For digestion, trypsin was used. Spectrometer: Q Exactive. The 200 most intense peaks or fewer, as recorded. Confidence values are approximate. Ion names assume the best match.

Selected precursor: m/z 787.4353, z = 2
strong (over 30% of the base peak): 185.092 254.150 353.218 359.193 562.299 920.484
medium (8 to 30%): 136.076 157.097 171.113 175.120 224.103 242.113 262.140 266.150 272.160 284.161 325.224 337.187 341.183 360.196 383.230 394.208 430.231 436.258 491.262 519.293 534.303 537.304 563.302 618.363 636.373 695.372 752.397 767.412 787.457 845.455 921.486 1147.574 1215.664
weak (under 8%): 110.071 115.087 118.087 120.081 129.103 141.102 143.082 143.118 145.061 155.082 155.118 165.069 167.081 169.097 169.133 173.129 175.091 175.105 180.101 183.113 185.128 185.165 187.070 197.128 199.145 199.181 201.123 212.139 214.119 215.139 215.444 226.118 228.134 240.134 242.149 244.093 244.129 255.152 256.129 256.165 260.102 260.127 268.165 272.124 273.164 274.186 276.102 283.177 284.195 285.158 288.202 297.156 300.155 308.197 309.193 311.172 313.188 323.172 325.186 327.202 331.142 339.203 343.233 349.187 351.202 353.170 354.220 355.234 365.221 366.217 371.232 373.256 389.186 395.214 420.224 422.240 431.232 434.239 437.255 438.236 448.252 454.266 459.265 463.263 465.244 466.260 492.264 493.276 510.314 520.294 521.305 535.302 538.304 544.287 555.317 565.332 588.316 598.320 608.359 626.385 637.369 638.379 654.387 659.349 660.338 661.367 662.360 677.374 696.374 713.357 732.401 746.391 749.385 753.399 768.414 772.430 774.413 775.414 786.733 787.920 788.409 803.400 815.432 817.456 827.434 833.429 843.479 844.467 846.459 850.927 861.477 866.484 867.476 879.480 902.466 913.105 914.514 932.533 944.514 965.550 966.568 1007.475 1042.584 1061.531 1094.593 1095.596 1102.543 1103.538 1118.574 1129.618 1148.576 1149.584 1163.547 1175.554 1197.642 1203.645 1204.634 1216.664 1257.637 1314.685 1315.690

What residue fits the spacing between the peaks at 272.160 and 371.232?
The step is 99.072; valine (V) has residue mass 99.068 and matches it.

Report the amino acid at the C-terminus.
Residue: valine (V).

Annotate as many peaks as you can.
[(118.087, "y1"), (175.105, "y2"), (262.140, "y3"), (359.193, "y4"), (430.231, "y5"), (598.320, "y7"), (695.372, "y8"), (752.397, "y9"), (920.484, "y11"), (1203.645, "y14"), (171.113, "b2"), (272.160, "b3"), (371.232, "b4"), (555.317, "b6"), (654.387, "b7"), (879.480, "b10"), (1215.664, "b14"), (157.097, "y2-H2O"), (244.129, "y3-H2O"), (341.183, "y4-H2O"), (677.374, "y8-H2O"), (902.466, "y11-H2O"), (254.150, "b3-H2O"), (353.218, "b4-H2O"), (537.304, "b6-H2O"), (636.373, "b7-H2O"), (861.477, "b10-H2O"), (143.118, "a2"), (343.233, "a4"), (626.385, "a7"), (115.087, "internal-AA-CO"), (141.102, "internal-PA-CO"), (143.082, "internal-AA"), (145.061, "internal-SG"), (155.082, "internal-GP"), (167.081, "internal-PS-H2O"), (169.097, "internal-PA"), (169.133, "internal-VP-CO"), (173.129, "internal-TV-CO"), (183.113, "internal-TV-H2O"), (185.092, "internal-PS"), (197.128, "internal-VP"), (201.123, "internal-TV"), (224.103, "internal-PSG-H2O"), (226.118, "internal-PAG"), (240.134, "internal-PAA"), (242.113, "internal-PSG"), (256.129, "internal-APS"), (266.150, "internal-PPA"), (268.165, "internal-VPA"), (284.161, "internal-VPS"), (323.172, "internal-PAGP"), (325.186, "internal-VPAG"), (337.187, "internal-PPAA"), (383.230, "internal-VPSV"), (420.224, "internal-PAGPP"), (434.239, "internal-PPAAP"), (491.262, "internal-PAGPPA"), (255.152, "b3-H2O 13C"), (273.164, "b3 13C"), (354.220, "b4-H2O 13C"), (360.196, "y4 13C"), (431.232, "y5 13C"), (492.264, "internal-PAGPPA 13C"), (538.304, "b6-H2O 13C"), (696.374, "y8 13C"), (753.399, "y9 13C"), (921.486, "y11 13C"), (1216.664, "b14 13C")]

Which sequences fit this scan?
1. VATVPSVPAGPPAAPSGV, probability 99%
Probable second peptide in the scan: ASIM(+15.99)QIAADQGYEVVEQHVVR/3 at m/z 787.06, with y1 175.120, y2 274.186, y3 373.256, y4 510.314, y5 638.379, b6 660.338, y6 767.412, y7 866.484, y8 965.550, y9 1094.593, y11 1314.685